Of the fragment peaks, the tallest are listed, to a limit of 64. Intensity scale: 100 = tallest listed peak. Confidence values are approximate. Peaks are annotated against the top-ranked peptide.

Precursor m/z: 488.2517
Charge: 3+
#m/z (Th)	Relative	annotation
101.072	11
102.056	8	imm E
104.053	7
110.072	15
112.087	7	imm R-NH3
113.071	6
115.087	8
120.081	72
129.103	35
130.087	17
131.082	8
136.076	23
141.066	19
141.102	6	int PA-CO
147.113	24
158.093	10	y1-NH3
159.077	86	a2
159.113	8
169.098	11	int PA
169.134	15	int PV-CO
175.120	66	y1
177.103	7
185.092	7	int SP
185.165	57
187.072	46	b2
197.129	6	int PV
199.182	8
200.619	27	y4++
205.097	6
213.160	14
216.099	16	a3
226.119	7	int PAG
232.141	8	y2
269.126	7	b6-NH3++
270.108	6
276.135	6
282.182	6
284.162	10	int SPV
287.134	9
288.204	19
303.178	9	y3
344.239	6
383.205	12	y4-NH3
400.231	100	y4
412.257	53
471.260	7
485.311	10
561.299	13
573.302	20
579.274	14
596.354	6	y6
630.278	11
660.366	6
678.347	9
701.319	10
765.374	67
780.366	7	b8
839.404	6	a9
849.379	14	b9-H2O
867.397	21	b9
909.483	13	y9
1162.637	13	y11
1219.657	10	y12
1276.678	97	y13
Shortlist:
1. DAGGPRPESPVPAGR (99%)
Modified residues: none; Formula: C61H99N21O21; Source protein: Phosphatidylserine synthase 2 (PTDSS2, Q9BVG9); Protein positions: 8-22; Protein's organism: Homo sapiens

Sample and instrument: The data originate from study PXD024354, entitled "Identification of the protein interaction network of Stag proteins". This sample is of Homo sapiens origin. The protease here was trypsin. What were the spectra measured on? Q Exactive. Charge deconvolution was applied to those fragments whose charge was readable.